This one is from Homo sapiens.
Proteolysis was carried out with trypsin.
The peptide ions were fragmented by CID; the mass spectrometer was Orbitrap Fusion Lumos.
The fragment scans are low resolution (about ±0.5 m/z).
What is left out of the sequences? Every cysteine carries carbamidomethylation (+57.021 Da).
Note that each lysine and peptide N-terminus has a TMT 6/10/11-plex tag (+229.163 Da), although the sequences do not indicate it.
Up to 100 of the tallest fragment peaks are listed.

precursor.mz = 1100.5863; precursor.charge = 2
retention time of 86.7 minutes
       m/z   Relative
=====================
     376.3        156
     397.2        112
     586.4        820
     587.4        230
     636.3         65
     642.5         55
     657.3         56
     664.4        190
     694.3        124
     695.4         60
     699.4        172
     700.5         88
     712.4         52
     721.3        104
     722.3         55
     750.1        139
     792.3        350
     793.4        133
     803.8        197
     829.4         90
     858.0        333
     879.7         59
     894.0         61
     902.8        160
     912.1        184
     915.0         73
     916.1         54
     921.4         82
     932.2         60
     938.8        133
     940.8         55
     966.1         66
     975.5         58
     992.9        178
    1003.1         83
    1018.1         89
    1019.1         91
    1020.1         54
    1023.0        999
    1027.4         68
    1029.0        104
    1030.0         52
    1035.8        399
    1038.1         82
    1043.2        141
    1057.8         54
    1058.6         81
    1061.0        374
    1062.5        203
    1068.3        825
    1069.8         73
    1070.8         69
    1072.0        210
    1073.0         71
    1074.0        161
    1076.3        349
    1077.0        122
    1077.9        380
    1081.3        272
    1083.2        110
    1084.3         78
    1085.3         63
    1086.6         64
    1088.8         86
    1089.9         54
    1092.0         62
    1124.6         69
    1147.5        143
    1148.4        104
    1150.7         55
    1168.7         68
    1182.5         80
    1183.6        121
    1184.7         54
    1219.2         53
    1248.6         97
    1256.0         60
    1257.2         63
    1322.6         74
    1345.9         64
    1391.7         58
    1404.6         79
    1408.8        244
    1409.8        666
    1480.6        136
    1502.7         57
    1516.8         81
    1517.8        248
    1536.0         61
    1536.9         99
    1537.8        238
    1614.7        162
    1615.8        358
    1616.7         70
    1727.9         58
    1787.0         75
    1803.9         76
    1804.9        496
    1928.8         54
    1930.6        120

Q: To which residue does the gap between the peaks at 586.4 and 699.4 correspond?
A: Delta = 113.0; match: leucine or isoleucine (L/I) (residue mass 113.1).

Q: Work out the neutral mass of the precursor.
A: The expression (m/z − 1.00728) × 2 evaluates to 2199.158 Da.

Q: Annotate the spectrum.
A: 376.3 y1 +K, 586.4 y3 +PL, 699.4 y4 +I, 1408.8 y10, 1536.9 y12 +GA, 1803.9 y15 +PGL, 902.8 y15²⁺, 397.2 b1 +S(ph), 664.4 b4 +PGL, 721.3 b5 +G, 792.3 b6 +A, 1147.5 b9 +PEE, 1614.7 b13, 1391.7 y10-NH3, 1787.0 y15-NH3, 694.3 b6-H3PO4, 1516.8 b13-H3PO4, 636.3 a4, 587.4 y3 13C, 695.4 b6-H3PO4 13C, 700.5 y4 13C, 722.3 b5 13C, 793.4 b6 13C, 1148.4 b9 13C

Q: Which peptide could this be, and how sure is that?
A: S(ph)PGLGAPEEPQEIPLK
Conf.: very high, 99%